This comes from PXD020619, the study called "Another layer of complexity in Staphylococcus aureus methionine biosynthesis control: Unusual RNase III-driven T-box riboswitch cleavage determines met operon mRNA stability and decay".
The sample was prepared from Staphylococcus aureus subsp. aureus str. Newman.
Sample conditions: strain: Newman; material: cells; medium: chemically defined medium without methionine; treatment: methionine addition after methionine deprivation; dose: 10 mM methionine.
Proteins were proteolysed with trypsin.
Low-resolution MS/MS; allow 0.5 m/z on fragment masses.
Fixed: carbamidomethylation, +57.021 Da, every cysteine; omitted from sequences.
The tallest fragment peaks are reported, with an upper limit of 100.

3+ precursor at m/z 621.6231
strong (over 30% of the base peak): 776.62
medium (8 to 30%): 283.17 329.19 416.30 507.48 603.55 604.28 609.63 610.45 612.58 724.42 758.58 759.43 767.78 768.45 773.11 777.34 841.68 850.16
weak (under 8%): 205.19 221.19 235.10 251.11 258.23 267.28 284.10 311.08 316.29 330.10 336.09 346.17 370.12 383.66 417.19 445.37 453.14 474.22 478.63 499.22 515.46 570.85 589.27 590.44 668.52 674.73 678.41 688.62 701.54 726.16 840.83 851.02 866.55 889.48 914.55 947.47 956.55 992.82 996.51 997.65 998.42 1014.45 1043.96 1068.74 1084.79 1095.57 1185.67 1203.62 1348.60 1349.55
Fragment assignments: y_3+ = 329.19 | y_4+ = 416.30 | y_5+ = 515.46 | y_6+ = 678.41 | y_9++ = 499.22 | b_5++ = 283.17 | b_8+ = 866.55 | b_9++ = 507.48 | b_11+ = 1185.67 | b_12+ = 1348.60 | b_12++ = 674.73 | b_13++ = 724.42 | b_14++ = 767.78 | y_7-NH3+ = 776.62 | y_11-H2O++ = 590.44 | y_16-H2O++ = 841.68 | b_3-H2O+ = 346.17 | b_9-NH3+ = 996.51 | y_16++ or y_8+ = 850.16 | y_4+ iso1 = 417.19 | b_12+ iso1 = 1349.55
Match: YSISNTAEFGDYVSGPR, probability 0.90
Modifications: none; Error: -0.4 ppm; Bonds covered: 7 of 16; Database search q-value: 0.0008; Taxon: Staphylococcus aureus